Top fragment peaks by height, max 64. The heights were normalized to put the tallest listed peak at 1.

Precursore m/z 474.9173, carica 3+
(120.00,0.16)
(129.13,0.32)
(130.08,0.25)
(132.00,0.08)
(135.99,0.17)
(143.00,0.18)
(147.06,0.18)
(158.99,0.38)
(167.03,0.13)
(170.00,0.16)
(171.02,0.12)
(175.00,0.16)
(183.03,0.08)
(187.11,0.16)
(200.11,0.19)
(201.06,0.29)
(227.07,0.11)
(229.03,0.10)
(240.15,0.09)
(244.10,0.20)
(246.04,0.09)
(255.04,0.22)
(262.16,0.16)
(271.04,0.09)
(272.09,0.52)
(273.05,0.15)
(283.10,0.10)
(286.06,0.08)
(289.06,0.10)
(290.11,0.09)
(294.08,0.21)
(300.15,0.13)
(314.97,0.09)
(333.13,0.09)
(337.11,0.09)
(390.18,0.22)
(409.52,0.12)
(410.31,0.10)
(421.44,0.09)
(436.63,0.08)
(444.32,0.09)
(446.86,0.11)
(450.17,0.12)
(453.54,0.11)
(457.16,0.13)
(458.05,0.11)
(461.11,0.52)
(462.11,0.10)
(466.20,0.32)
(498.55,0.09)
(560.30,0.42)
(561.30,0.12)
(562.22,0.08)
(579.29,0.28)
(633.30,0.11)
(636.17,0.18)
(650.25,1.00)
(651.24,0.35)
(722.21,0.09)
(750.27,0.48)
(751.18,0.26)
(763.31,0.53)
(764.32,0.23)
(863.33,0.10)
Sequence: H(cam)VGDLGNIVAGADK
Confidence: tentative
Runners-up: (cam)-HVGDLGNIVAGADK [doubtful]; HVGD(cam)LGNIVAGADK [doubtful]
Positional isomers that this scan does not fully resolve.
Ions assigned for the leading candidate:
(120.00,0.16) <n/a>
(129.13,0.32) <y1-H2O>
(130.08,0.25) <n/a>
(132.00,0.08) <n/a>
(135.99,0.17) <n/a>
(143.00,0.18) <n/a>
(147.06,0.18) <y1>
(158.99,0.38) <n/a>
(167.03,0.13) <a1 or y3++>
(170.00,0.16) <n/a>
(171.02,0.12) <n/a>
(175.00,0.16) <n/a>
(183.03,0.08) <n/a>
(187.11,0.16) <n/a>
(200.11,0.19) <n/a>
(201.06,0.29) <n/a>
(227.07,0.11) <n/a>
(229.03,0.10) <n/a>
(240.15,0.09) <n/a>
(244.10,0.20) <y2-H2O>
(246.04,0.09) <n/a>
(255.04,0.22) <n/a>
(262.16,0.16) <y2>
(271.04,0.09) <n/a>
(272.09,0.52) <n/a>
(273.05,0.15) <n/a>
(283.10,0.10) <n/a>
(286.06,0.08) <n/a>
(289.06,0.10) <n/a>
(290.11,0.09) <n/a>
(294.08,0.21) <b2>
(300.15,0.13) <n/a>
(314.97,0.09) <n/a>
(333.13,0.09) <y3>
(337.11,0.09) <y7++>
(390.18,0.22) <y4>
(409.52,0.12) <n/a>
(410.31,0.10) <n/a>
(421.44,0.09) <n/a>
(436.63,0.08) <n/a>
(444.32,0.09) <n/a>
(446.86,0.11) <n/a>
(450.17,0.12) <n/a>
(453.54,0.11) <n/a>
(457.16,0.13) <n/a>
(458.05,0.11) <n/a>
(461.11,0.52) <y5>
(462.11,0.10) <y5 isotope>
(466.20,0.32) <b4>
(498.55,0.09) <n/a>
(560.30,0.42) <y6>
(561.30,0.12) <y6 isotope>
(562.22,0.08) <n/a>
(579.29,0.28) <b5>
(633.30,0.11) <n/a>
(636.17,0.18) <b6>
(650.25,1.00) <n/a>
(651.24,0.35) <n/a>
(722.21,0.09) <n/a>
(750.27,0.48) <b7>
(751.18,0.26) <b7 isotope>
(763.31,0.53) <n/a>
(764.32,0.23) <n/a>
(863.33,0.10) <b8>

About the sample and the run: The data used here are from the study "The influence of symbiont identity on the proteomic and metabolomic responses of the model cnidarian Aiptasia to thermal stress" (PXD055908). The sample is from Exaiptasia diaphana. Conditions of this sample: material: host tissue fraction (symbionts removed). Proteolysis was carried out with trypsin. Spectra were recorded on Orbitrap Fusion Lumos using HCD fragmentation. Fragment masses are of low resolution, good to about 0.5 m/z.